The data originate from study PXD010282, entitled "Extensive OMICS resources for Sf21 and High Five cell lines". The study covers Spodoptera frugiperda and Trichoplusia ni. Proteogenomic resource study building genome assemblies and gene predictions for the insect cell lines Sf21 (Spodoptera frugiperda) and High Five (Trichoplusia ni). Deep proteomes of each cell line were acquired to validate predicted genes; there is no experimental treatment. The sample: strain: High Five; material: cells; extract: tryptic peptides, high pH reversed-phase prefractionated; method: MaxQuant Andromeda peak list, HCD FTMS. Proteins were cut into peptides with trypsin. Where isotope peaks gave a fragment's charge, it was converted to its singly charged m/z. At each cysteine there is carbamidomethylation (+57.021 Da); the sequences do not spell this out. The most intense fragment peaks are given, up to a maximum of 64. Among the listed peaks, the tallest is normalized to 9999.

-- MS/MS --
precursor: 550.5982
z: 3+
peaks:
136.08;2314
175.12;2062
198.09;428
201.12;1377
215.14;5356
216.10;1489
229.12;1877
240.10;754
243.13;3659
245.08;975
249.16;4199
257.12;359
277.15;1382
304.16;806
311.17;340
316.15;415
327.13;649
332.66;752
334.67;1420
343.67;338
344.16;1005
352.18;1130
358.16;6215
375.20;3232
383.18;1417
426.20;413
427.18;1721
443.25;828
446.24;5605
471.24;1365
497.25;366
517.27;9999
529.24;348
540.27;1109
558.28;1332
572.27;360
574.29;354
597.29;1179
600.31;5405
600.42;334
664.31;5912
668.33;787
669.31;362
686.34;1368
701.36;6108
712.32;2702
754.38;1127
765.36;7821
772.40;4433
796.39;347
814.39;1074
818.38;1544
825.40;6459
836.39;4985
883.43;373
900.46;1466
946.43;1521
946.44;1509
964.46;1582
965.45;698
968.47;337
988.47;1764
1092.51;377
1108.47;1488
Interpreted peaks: 175.12 [y1 +R], 304.16 [y2 +E], 375.20 [y3 +A], 446.24 [y4 +A], 517.27 [y5 +A], 664.31 [y6 +M[+15.9949]], 332.66 [y6²⁺], 765.36 [y7 +T], 383.18 [y7²⁺], 836.39 [y8 +A], 1092.51 [y10 +QQ], 243.13 [b2 +IE], 358.16 [b3 +D], 471.24 [b4 +L], 558.28 [b5 +S], 686.34 [b6 +Q], 814.39 [b7 +Q], 600.31 [y6-CH4SO], 701.36 [y7-CH4SO], 772.40 [y8-CH4SO], 818.38 [y8-H2O], 900.46 [y9-CH4SO], 946.44 [y9-H2O], 540.27 [b5-H2O], 668.33 [b6-H2O], 669.31 [b6-NH3], 796.39 [b7-H2O], 968.47 [b9-H2O], 215.14 [a2], 443.25 [a4], 825.40 [p²⁺], 198.09 [int SQ-H2O], 201.12 [int LS], 216.10 [int SQ], 229.12 [int DL], 245.08 [int ED], 257.12 [int QQ], 316.15 [int DLS], 344.16 [int SQQ]
Proposed sequence: IEDLSQQATM[+15.9949]AAAER
Estimated probability: 0.99
Molecular formula: C66H112N20O27S; Theoretical neutral mass: 1648.7726 Da; Precursor error: +0.1 ppm; Bond coverage: 13 of 14; Residues the ladder does not order: I1-E2